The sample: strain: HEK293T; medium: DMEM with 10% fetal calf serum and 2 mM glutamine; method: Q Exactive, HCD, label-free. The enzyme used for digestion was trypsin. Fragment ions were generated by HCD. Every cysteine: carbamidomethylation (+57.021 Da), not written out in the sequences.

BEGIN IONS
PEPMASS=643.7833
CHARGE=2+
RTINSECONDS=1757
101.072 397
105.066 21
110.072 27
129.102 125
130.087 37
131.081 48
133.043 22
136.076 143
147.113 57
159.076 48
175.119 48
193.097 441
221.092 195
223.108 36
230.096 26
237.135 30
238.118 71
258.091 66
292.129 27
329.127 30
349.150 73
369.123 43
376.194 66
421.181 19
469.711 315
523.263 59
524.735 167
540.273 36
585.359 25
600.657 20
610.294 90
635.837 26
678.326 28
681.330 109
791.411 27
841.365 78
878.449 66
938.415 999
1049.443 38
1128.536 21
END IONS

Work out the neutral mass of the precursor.
From (m/z − 1.00728) × 2 we get 1285.552 Da.

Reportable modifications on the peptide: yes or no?
No modification to report.

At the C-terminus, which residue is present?
That is arginine (R).

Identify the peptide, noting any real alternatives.
GYQPCASFGGSR 99%

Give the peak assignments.
938.415 y_9
193.097 a_2
101.072 imm(Q)
469.711 y_9++
221.092 b_2
524.735 y_10-H2O++
136.076 imm(Y)
681.330 y_7
610.294 y_6
841.365 y_8
349.150 b_3
258.091 int. PC
376.194 y_4
523.263 y_5
131.081 int. AS-CO
175.119 y_1
159.076 int. AS
1049.443 y_10-NH3
329.127 int. PCA
292.129 int. YQ
230.096 int. PC-CO
133.043 imm(C(cam))
421.181 y_8++

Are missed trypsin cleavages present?
No missed cleavages.